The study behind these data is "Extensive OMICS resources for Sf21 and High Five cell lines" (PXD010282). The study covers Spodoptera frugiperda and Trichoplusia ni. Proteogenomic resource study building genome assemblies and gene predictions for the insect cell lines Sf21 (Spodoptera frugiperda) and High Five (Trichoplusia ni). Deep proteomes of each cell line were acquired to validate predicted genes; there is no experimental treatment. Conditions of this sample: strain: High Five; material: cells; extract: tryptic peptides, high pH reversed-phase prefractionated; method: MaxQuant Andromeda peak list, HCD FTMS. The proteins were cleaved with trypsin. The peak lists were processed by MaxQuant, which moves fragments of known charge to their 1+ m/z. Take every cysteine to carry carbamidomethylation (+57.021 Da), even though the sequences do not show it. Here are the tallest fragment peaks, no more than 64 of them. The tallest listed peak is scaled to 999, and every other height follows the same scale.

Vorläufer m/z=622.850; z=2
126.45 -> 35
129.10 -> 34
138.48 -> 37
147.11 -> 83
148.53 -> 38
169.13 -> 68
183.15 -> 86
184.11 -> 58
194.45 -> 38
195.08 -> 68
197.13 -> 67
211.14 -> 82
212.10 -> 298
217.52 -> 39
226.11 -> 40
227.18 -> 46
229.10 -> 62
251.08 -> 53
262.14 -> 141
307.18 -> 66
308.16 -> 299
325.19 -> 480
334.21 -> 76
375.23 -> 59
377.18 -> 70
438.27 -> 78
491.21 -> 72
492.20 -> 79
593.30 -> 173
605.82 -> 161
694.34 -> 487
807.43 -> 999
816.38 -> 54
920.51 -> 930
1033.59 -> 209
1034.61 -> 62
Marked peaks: y(1) +K at 147.11, y(2) +D at 262.14, y(3) +L at 375.23, y(5) +SM at 593.30, y(6) +T at 694.34, y(7) +I at 807.43, y(8) +I at 920.51, y(9) +L at 1033.59, b(2) +NP at 212.10, b(3) +L at 325.19, b(4) +I at 438.27, y(1)-H2O at 129.10, b(2)-NH3 at 195.08, b(3)-H2O at 307.18, b(3)-NH3 at 308.16, a(2) at 184.11, internal-PL-CO at 183.15, internal-PL at 211.14, internal-LI at 227.18
Proposed peptide: NPLIITSMLDK
Confidence: 99%
PTMs: none; Molecular formula: C55H97N13O17S; Calculated mass: 1243.6846 Da; Matched intensity: 82%; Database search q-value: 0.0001; Measured neutral mass: 1243.685 Da; Residues whose order the peaks leave open: N1-P2, S7-M8